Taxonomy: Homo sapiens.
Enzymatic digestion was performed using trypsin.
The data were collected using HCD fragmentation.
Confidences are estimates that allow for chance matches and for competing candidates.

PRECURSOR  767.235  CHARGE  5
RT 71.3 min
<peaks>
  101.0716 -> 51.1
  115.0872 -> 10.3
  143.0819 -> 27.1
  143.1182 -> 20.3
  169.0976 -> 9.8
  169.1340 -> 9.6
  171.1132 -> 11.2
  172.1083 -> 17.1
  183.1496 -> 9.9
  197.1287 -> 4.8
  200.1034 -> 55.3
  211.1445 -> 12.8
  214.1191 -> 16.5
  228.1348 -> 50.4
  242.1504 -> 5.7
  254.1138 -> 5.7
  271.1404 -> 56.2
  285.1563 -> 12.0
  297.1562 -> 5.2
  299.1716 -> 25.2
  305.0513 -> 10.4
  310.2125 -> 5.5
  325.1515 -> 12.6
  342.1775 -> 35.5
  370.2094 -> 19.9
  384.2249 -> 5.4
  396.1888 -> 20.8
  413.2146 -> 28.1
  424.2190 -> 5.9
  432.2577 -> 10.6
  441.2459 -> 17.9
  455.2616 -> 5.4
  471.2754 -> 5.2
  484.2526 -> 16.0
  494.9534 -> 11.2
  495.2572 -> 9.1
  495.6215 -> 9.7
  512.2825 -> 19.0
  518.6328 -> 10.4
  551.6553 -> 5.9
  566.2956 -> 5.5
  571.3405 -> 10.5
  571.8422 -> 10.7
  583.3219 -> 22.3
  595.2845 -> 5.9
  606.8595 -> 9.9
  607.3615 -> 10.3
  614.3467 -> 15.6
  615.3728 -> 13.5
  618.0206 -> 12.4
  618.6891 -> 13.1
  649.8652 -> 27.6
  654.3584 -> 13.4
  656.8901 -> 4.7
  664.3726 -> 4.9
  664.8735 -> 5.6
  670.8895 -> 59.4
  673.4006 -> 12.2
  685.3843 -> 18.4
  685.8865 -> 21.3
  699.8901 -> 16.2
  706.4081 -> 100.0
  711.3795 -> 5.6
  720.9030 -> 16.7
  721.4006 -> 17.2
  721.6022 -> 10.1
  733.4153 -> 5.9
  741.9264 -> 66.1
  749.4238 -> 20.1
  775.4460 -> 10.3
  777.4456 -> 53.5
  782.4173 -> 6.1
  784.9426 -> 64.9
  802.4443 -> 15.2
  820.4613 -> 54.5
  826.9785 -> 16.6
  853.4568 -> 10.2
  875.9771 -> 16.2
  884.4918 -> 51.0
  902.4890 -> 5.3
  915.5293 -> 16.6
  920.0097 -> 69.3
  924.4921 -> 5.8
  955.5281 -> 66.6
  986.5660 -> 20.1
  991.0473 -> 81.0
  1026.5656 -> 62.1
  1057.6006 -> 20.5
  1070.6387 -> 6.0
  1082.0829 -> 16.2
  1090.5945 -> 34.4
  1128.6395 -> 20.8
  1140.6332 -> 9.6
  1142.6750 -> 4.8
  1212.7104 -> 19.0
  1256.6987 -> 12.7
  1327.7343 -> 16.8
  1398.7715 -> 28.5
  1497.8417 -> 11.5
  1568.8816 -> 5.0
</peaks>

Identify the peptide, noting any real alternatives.
LPVSLAGHPVVAAQAAAVQAAAAQAAVAAQAAALEQLREK - confident, 99%

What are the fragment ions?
{"immonium Q": 101.07, "int AA-CO": 115.09, "int AA": 143.08, "int VA-CO": 143.12, "int PV-CO": 169.13, "int VA": 171.11, "int AQ-CO": 172.11, "a2": 183.15, "int PV": 197.13, "int AQ": 200.10, "b2": 211.14, "int AAA": 214.12, "int VQ": 228.13, "int QL": 242.15, "int AAQ": 271.14, "int AAAA": 285.16, "int AVQ": 299.17, "b3": 310.21, "int AAQA": 342.18, "int VAAQ": 370.21, "y3": 432.26, "b12 2+": 571.34, "b12 2+ 13C": 571.84, "b13 2+": 606.86, "b13 2+ 13C": 607.36, "y12 2+": 664.37, "y12 2+ 13C": 664.87, "b14 2+": 670.89, "y5": 673.40, "y13 2+": 699.89, "b15 2+": 706.41, "b16-NH3 2+": 733.42, "b16 2+": 741.93, "y14 2+": 749.42, "b8": 775.45, "b17 2+": 777.45, "y15 2+": 784.94, "y6": 802.44, "y16 2+": 820.46, "b18 2+": 826.98, "y17-NH3 2+": 875.98, "y17 2+": 884.49, "y7": 915.53, "y18 2+": 920.01, "y19 2+": 955.53, "y8": 986.57, "y20 2+": 991.05, "y21 2+": 1026.57, "y9": 1057.60, "b11": 1070.64, "y22-NH3 2+": 1082.08, "y22 2+": 1090.59, "y10": 1128.64, "b13": 1212.71, "y11": 1256.70, "y12": 1327.73, "y13": 1398.77, "y14": 1497.84, "y15": 1568.88}

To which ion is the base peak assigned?
m/z 706.4081 = b15 2+; the first 15 residues (LPVSLAGHPVVAAQA), charge 2+.